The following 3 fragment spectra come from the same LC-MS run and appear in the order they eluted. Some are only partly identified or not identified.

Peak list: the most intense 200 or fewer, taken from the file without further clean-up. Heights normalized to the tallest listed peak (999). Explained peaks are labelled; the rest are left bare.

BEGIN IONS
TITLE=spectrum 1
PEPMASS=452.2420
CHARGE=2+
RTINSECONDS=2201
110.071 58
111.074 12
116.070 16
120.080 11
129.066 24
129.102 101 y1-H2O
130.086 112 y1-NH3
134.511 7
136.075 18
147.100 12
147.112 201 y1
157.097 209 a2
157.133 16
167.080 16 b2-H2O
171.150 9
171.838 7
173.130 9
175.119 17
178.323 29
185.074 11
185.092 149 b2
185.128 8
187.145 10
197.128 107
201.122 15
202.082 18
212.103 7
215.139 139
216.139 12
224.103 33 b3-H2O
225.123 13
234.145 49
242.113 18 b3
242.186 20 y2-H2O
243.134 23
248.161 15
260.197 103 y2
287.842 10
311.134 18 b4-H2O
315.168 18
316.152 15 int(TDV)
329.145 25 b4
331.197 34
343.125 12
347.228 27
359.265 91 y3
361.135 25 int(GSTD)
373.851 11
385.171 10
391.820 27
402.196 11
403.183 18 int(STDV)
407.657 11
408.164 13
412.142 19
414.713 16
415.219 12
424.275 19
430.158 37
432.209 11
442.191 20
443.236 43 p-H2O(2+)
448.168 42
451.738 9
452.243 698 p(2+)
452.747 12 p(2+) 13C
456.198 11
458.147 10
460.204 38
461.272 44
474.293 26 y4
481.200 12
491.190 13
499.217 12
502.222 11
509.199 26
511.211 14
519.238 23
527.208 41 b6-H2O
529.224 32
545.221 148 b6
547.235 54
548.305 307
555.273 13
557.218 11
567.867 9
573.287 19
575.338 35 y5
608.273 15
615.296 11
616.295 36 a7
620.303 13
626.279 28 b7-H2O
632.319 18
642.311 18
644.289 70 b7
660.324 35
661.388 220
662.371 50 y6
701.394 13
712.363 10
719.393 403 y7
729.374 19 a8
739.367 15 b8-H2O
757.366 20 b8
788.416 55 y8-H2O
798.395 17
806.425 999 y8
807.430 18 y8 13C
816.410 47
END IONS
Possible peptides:
1. PSGSTDVLK | secure, 99%
Chemical formula: C38H66N10O15
Precursor error: -1.6 ppm
Bonds covered: 8 of 8
Order taken from the database: none

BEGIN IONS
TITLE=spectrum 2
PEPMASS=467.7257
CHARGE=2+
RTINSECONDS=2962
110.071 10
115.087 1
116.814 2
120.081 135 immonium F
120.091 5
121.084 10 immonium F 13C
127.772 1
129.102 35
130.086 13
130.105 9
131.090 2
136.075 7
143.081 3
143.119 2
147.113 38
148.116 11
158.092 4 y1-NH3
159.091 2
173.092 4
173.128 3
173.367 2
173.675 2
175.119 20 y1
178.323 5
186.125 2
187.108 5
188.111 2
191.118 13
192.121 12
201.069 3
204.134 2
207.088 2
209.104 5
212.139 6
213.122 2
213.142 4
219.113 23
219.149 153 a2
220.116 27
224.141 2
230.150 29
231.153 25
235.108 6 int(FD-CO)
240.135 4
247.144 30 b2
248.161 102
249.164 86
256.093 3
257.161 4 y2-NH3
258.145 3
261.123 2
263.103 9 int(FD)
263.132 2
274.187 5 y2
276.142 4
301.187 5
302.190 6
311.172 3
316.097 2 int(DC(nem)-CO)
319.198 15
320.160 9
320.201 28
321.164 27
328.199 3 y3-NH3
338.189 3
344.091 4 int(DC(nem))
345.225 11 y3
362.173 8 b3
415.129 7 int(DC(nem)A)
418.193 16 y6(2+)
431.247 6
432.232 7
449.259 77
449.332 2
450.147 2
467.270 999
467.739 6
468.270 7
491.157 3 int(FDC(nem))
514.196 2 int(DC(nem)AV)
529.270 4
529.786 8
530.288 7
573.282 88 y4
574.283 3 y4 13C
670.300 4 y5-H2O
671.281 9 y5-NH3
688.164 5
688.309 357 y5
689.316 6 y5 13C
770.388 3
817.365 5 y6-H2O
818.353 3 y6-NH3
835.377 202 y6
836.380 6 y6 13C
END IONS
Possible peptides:
1. VFDC(nem)AVR | secure, 99%
Chemical formula: C41H63N11O12S
Precursor error: -1.1 ppm
Bonds covered: 6 of 6
Order taken from the database: none

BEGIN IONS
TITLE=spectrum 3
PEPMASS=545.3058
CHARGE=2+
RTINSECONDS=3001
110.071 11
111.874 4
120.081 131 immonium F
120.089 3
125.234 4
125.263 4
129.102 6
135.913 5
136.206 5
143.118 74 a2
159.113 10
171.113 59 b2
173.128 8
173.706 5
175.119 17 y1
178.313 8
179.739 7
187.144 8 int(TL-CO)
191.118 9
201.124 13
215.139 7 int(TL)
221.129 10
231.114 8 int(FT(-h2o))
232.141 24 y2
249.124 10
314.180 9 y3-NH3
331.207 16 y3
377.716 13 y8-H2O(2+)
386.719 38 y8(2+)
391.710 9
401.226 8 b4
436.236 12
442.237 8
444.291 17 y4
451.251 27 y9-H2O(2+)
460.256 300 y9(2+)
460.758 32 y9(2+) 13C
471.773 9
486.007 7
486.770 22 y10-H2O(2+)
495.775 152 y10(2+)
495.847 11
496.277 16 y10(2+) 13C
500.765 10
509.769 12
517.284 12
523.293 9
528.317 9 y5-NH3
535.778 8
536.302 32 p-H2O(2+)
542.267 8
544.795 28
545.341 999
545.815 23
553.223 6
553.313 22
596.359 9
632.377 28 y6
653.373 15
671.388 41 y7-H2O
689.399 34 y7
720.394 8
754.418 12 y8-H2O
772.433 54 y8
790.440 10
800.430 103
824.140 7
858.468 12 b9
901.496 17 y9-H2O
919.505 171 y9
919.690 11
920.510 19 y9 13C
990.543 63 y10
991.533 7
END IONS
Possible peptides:
1. VAFT(-h2o)GSTLVGR | uncertain, 40%
2. VAFTGS(-h2o)TLVGR | outside chance, 25%
3. VAFTGST(-h2o)LVGR | outside chance, 15%
The site of the modification is ambiguous.

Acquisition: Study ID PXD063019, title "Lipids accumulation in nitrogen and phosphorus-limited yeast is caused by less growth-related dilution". The study covers Yarrowia lipolytica and Rhodotorula toruloides. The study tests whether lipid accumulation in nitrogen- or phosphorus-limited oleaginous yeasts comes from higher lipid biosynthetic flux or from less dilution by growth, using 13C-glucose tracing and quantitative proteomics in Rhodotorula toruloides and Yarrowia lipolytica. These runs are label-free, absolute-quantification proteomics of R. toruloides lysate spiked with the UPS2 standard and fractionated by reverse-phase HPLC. Recorded for this sample: strain: IFO0880; material: cells; method: label-free data-dependent acquisition, Orbitrap Fusion Lumos. Proteolytic enzyme: trypsin. Method used for fragmentation: HCD.